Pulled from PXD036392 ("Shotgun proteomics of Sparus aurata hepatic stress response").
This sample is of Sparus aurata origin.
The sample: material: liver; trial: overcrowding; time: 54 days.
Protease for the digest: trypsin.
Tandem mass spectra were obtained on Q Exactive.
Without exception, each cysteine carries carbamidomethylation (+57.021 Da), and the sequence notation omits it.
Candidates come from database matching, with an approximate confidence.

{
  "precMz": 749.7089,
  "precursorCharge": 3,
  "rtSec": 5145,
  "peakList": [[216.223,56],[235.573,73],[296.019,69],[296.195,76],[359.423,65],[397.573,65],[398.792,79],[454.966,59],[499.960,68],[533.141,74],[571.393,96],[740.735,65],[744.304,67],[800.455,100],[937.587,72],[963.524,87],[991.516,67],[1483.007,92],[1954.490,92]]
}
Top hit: HENYRETPSAVYNDIGLLR
How sure: 60%
Other possibilities: none of these, probability 40%
Neutral mass: 2246.105 Da
Peak assignments: 800.46 y7; 571.39 y5; 963.52 y8